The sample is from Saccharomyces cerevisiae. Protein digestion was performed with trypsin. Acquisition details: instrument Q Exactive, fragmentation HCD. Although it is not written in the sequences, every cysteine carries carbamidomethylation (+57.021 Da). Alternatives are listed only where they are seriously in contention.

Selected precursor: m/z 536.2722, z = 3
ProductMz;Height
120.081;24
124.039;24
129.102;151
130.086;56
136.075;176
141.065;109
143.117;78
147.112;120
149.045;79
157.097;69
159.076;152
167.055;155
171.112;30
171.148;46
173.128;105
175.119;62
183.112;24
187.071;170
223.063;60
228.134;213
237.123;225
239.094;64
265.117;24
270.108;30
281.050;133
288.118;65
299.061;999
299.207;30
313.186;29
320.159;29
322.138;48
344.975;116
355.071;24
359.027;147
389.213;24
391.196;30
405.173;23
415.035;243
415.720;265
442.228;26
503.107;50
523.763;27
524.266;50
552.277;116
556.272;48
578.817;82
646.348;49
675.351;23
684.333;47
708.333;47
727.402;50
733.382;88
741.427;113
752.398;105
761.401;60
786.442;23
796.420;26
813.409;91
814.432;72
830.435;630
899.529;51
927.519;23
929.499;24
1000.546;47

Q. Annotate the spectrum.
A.
ion	m/z
y1 +K	147.112
y3 +NQ	389.213
y5 +KE	646.348
y6 +S	733.382
y7 +P	830.435
y7^2	415.720
y8 +V	929.499
y9 +A	1000.546
y11^2 +GV	578.817
b2 +GE	187.071
b3 +T	288.118
y1-H2O	129.102
y1-NH3	130.086
y7-NH3	813.409
b3-H2O	270.108
a2	159.076
int. GVA	228.134
int. PSK	313.186
int. YGV	320.159
int. TYG	322.138
int. YGVA	391.196
int. PSKE	442.228
int. PSKEN	556.272
int. PSKENQ	684.333
Y immonium	136.075

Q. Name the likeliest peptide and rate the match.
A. GETYGVAVPSKENQK - near certain, 99%

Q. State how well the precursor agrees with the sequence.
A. Theoretical m/z = 536.2739, thus error = -3.2 ppm.

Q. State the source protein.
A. Probable family 17 glucosidase SCW4 (SCW4, P53334), residues 330 to 344.

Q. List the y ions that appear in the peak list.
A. y1, y3, y5, y6, y7, y8, y9 and y11.

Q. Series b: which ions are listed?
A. b2 and b3.